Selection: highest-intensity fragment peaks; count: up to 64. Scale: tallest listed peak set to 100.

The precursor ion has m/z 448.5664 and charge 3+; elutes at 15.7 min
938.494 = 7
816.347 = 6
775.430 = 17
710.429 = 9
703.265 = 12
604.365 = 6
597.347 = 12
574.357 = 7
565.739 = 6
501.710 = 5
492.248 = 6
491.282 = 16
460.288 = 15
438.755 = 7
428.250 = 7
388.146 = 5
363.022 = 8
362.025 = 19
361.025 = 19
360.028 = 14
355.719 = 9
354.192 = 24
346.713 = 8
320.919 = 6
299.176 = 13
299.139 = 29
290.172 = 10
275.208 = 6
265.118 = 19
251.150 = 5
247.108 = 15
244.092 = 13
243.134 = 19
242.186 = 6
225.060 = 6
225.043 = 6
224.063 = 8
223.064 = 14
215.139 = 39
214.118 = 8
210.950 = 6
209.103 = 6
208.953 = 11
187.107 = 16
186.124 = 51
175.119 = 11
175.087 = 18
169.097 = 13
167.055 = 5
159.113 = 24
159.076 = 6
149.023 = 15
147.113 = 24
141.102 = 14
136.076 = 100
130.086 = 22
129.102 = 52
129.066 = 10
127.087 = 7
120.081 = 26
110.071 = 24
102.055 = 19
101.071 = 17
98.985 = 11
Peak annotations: y1+ (147.113), y2+ (275.208), y5+ (574.357), y7+ (775.430), y8+ (938.494), b2+ (243.134), y1-H2O+ (129.102), y1-NH3+ (130.086), a2+ (215.139), internal SNGE (388.146), internal GEIK (428.250), imm. E (102.055), imm. Y (136.076)
Ranking:
  LEYYSNGEIKK	confident
Precursor mass error: +0.4 ppm; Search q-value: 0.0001; From protein: Exported protein (VSAL_II0969, B6ESN2); Position in protein: 210-220; Precursor neutral mass: 1342.677 Da

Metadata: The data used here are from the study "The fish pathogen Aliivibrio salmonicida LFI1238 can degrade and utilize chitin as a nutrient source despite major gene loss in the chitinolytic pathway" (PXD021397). Sampled organism(s): Aliivibrio salmonicida LFI1238. The sample: strain: LFI1238; medium: minimal medium with 1% beta-chitin as sole carbon source; time: mid-exponential phase. The peptides result from digestion with trypsin. Acquisition: HCD on Q Exactive.